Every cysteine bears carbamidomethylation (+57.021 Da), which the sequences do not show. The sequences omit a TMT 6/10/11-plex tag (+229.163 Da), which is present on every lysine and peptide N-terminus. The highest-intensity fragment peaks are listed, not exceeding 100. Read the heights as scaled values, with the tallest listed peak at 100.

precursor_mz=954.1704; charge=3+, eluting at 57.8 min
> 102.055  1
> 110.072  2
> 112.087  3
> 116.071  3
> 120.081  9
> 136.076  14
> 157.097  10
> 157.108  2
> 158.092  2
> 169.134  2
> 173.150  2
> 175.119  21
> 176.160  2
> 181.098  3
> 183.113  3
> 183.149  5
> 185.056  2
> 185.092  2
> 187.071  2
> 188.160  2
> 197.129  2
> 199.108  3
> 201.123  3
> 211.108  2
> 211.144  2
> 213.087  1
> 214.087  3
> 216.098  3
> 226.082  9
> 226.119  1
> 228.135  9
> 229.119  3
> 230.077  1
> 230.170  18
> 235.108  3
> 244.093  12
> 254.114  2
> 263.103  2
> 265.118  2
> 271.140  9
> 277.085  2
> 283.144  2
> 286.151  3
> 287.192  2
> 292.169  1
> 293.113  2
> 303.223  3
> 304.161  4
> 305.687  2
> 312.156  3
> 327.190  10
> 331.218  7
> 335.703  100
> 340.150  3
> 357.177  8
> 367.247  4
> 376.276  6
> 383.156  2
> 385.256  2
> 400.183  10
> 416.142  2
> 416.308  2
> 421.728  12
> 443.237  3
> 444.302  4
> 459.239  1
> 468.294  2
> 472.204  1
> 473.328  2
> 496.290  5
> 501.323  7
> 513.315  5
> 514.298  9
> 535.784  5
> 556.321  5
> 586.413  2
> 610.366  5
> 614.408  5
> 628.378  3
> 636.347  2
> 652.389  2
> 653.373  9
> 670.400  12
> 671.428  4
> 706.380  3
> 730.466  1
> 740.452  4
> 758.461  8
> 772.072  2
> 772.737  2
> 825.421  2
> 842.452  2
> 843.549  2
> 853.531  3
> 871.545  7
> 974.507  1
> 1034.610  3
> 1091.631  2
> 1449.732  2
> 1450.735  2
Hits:
1) TLGLGSLYGENDLLDLDGDPLRER (very high)
Modifications: only the fixed ones | Molecular formula: C121[13C]4H203N32[15N]O43 | Calculated mass: 2859.4817 Da | Matched intensity: 72% | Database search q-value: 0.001 | Protein's organism: Mus musculus | Residues whose order the peaks leave open: E10-D12, L13-D15, L16-D17, G18-D19, P20-R22
Annotated peaks: [(335.703, "y5²⁺"), (175.119, "y1"), (230.170, "cleaved tag"), (136.076, "immonium Y"), (244.093, "int. EN"), (421.728, "y7²⁺"), (670.400, "y5"), (327.190, "y5-NH3²⁺"), (228.135, "int. GLG"), (653.373, "y5-NH3"), (226.082, "int. EN-H2O"), (758.461, "b6"), (501.323, "b3"), (871.545, "b7"), (331.218, "b1"), (183.149, "int. PL-CO"), (496.290, "int. PLRE"), (535.784, "y9²⁺"), (556.321, "y4-NH3"), (614.408, "b4"), (444.302, "b2"), (304.161, "y2"), (367.247, "int. PLR"), (671.428, "b5"), (740.452, "b6-H2O"), (201.123, "int. SL"), (112.087, "immonium R-NH3"), (1034.610, "b8"), (443.237, "y3-NH3"), (853.531, "b7-H2O"), (303.223, "a1"), (216.098, "int. EN-CO"), (706.380, "y12²⁺"), (286.151, "y2-H2O"), (183.113, "int. SL-H2O"), (229.119, "int. DL"), (211.144, "int. PL"), (842.452, "y7"), (473.328, "a3"), (586.413, "a4"), (825.421, "y7-NH3"), (158.092, "y1-NH3"), (416.142, "int. GEND"), (652.389, "y5-H2O"), (157.108, "y1-H2O"), (1450.735, "b12 M+1"), (185.092, "int. DP-CO"), (1091.631, "b9"), (416.308, "a2"), (1449.732, "b12"), (843.549, "a7"), (187.071, "int. GE"), (730.466, "a6"), (472.204, "int. ENDL"), (102.055, "immonium E"), (213.087, "int. DP"), (230.077, "int. ND")]

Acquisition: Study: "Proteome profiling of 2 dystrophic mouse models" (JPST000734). Sample: Mus musculus. The sample: strain: C57BL/6 background; material: tibialis anterior muscle; health: mixed: healthy and Duchenne muscular dystrophy models; multiplexed genotypes: wild type, mdx, mdx52 (3 mice each); fraction: IEF fraction 15. Peptides were produced with trypsin as the protease. Fragmentation: HCD; instrument: Q Exactive.